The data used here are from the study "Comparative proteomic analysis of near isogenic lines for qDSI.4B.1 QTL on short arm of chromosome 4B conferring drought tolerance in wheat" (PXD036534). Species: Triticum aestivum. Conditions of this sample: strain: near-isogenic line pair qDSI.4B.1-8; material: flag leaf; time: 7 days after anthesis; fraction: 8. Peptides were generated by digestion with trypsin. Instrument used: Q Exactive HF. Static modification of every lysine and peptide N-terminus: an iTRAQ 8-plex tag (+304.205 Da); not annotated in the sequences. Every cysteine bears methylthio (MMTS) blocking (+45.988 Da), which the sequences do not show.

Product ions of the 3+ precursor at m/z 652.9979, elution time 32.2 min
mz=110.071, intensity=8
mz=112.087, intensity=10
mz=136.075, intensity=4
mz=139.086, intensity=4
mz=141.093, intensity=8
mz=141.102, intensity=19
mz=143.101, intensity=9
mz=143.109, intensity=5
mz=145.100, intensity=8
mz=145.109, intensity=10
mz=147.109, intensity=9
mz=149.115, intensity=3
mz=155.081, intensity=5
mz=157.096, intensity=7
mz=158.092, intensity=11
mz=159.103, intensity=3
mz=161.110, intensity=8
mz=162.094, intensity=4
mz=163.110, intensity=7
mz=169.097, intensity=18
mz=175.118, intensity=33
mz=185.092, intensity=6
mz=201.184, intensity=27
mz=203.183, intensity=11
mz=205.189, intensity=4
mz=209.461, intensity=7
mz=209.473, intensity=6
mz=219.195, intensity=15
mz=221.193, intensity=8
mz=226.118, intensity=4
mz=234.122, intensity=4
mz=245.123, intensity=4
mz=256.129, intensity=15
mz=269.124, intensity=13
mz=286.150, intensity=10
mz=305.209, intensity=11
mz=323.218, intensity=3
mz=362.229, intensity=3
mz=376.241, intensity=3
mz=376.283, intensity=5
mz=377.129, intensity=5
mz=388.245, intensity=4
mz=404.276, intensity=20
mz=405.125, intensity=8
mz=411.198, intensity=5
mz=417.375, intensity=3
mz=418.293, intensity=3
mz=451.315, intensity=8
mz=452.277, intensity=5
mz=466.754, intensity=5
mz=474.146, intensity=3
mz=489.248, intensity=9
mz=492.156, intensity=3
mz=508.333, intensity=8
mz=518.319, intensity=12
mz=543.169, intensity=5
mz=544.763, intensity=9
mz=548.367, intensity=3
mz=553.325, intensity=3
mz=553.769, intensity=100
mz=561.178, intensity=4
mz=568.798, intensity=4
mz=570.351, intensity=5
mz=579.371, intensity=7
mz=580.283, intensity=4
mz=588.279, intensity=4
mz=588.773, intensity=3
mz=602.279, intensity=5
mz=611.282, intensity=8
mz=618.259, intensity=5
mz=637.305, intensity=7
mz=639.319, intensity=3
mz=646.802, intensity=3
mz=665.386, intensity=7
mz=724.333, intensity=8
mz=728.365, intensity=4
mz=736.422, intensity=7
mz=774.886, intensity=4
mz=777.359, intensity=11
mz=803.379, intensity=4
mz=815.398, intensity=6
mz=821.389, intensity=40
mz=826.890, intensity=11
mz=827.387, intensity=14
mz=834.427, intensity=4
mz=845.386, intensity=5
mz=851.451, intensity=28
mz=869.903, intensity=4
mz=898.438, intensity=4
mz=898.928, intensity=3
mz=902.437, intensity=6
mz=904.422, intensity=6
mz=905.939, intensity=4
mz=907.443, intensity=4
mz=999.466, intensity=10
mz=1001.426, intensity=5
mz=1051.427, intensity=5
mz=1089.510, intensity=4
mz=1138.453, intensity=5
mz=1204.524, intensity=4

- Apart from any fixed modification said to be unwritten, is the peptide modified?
  Yes, the peptide bears deamidation on N5.

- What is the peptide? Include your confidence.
  VNFAN(+0.98)ERPSGGGGFSR [0.99]

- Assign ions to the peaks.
  112.087: Imm-R-NH3; 157.096: internal-PS-CO; 158.092: y1-NH3; 175.118: y1; 185.092: internal-PS; 245.123: y2-NH3; 286.150: internal-ER; 376.283: a1; 404.276: b1; 411.198: y9++; 489.248: y10++; 518.319: b2; 544.763: y11-H2O++; 553.769: y11++; 568.798: b7++; 580.283: y6; 602.279: y12-H2O++; 611.282: y12++; 637.305: y7; 646.802: y13++; 665.386: b3; 724.333: y8; 736.422: b4; 774.886: b13++; 777.359: y15++; 803.379: y9-H2O; 821.389: y9; 834.427: b5-NH3; 851.451: b5; 1089.510: y11-NH3; 1204.524: y12-NH3

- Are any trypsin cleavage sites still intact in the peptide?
  Missed sites: 0.

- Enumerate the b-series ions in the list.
  b1, b2, b3, b4, b5, b7 and b13.

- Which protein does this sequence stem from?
  RRM domain-containing protein (LOC123063065, A0A3B6EN15), residues 117 to 132.